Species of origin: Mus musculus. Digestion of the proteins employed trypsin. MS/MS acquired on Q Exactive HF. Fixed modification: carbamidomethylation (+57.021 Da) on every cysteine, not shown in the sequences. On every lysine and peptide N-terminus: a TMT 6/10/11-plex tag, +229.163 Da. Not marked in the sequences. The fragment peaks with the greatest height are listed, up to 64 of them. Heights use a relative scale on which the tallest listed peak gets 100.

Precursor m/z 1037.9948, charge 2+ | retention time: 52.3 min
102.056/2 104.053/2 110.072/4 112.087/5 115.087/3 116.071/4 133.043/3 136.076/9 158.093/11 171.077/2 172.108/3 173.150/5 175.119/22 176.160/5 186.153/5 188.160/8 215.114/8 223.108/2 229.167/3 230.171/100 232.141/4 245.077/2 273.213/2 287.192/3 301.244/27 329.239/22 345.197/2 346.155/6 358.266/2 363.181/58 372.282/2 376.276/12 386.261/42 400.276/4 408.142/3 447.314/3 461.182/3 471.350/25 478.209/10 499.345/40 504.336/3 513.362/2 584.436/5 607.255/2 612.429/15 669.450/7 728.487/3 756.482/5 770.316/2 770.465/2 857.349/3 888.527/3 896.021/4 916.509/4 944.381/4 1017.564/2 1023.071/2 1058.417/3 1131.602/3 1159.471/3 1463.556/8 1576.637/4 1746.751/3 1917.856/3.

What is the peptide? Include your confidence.
VGLIGSCTNSSYEDMGR [99%]

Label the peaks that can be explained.
102.056 Imm-E; 104.053 Imm-M; 112.087 Imm-R-17; 133.043 Imm-C(cam); 136.076 Imm-Y; 158.093 y_1-17; 175.119 y_1; 215.114 y_2-17; 230.171 cleaved tag; 232.141 y_2; 245.077 internal ED; 301.244 a_1; 329.239 b_1; 346.155 y_3-17; 358.266 a_2; 363.181 y_3; 386.261 b_2; 408.142 internal YED; 461.182 y_4-17; 471.350 a_3; 478.209 y_4; 499.345 b_3; 584.436 a_4; 607.255 y_5; 612.429 b_4; 669.450 b_5; 728.487 a_6; 756.482 b_6; 770.316 y_6; 857.349 y_7; 916.509 b_7; 944.381 y_8; 1017.564 b_8; 1058.417 y_9; 1131.602 b_9; 1159.471 y_10; 1463.556 y_13; 1576.637 y_14; 1746.751 y_16

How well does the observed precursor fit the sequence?
The theoretical value, m/z 1037.9904, yields a relative error of +4.2 ppm.